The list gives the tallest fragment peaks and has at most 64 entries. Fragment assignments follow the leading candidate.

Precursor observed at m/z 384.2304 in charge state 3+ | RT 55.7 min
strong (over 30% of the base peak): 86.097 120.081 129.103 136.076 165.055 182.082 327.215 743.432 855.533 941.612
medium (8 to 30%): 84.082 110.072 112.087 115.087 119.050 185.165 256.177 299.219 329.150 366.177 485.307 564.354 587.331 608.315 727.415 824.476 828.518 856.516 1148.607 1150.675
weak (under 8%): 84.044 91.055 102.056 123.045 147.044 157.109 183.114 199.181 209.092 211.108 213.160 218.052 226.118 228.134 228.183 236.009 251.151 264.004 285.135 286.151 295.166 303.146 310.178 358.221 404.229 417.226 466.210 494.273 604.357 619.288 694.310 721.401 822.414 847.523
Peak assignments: 182.082 y1+ | 295.166 y2+ | 564.354 y4+ | 727.415 y5+ | 824.476 y6+ | 256.177 b2+ | 327.215 b3+ | 587.331 b5+ | 743.432 b6+ | 856.516 b7+ | 485.307 b8++ | 404.229 y6-NH3++ | 228.183 a2+ | 299.219 a3+ | 828.518 a7+ | 1150.675 precursor+ | 417.226 internal PYR | 86.097 Imm-L/I | 112.087 Imm-R-NH3 | 136.076 Imm-Y
Peptide call: RVAPYRILY
Estimated confidence: firm, 99%
Modified residues: none
Theoretical neutral mass: 1149.6659 Da
Error: +3.0 ppm
Backbone bonds with an ion: 7 of 8
Source protein: TBC1 domain family member 9 (TBC1D9, Q6ZT07)
Order taken from the database: R1-V2

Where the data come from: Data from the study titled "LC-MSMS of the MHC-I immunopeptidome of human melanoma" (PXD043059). The biological source of the sample is Homo sapiens. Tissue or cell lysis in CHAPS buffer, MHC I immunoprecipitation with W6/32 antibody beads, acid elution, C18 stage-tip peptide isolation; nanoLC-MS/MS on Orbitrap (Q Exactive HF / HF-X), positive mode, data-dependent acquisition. Sample details: extract: MHC class I immunoprecipitated peptides. The peptides under study were measured in the absence of a protease digestion step.